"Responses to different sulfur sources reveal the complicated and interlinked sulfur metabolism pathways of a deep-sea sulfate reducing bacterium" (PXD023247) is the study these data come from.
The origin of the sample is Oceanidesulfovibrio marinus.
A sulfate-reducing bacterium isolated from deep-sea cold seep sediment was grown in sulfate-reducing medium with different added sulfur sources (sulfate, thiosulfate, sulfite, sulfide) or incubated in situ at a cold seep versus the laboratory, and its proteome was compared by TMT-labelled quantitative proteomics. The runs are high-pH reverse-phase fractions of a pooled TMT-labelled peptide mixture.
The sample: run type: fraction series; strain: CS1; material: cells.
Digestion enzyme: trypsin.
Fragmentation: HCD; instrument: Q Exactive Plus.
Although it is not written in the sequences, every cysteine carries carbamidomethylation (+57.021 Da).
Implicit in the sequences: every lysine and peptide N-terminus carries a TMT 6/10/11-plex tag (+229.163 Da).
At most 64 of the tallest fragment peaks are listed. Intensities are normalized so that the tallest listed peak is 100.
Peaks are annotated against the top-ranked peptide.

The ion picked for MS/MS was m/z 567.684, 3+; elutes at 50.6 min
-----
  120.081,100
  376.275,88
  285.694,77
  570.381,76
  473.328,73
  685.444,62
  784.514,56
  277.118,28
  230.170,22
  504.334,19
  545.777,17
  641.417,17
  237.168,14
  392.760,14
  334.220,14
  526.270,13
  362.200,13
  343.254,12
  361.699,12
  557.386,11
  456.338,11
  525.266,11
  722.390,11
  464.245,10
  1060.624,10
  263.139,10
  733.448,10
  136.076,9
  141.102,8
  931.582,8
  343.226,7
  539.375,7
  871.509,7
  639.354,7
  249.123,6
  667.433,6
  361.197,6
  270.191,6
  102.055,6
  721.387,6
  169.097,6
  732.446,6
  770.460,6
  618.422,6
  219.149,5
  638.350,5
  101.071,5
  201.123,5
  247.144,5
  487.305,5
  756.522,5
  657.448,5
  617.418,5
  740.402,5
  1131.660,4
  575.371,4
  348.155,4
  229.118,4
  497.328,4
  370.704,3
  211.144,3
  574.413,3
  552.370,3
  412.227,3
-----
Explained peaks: 120.081: imm. F; 376.275: y1; 285.694: y3^2+; 570.381: y3; 473.328: y2; 685.444: b4; 784.514: b5; 277.118: int. FE; 230.170: whole tag; 641.417: y4; 237.168: y2^2+; 343.254: b1; 557.386: b3; 456.338: b2; 1060.624: b7; 141.102: int. AP-CO; 931.582: b6; 539.375: b3-H2O; 249.123: int. FE-CO; 667.433: b4-H2O; 102.055: imm. E; 169.097: int. AP; 770.460: y5; 219.149: int. VF-CO; 101.071: imm. Q; 247.144: int. VF; 756.522: a5; 657.448: a4; 1131.660: b8; 348.155: int. FEA; 552.370: y3-H2O
Assignment: LLTQVFEAPPK
How sure: 0.99
PTMs: only the fixed ones
Formula: C75[13C]8H135N15[15N]2O20
Theoretical neutral mass: 1700.0278 Da
Bonds covered: 10 of 10
From protein: ABC transporter substrate-binding protein (DQK91_00805, A0A6P1ZPN6)
Location: 346-356
Species: Oceanidesulfovibrio marinus
Precursor neutral mass: 1700.030 Da
Order taken from the database: none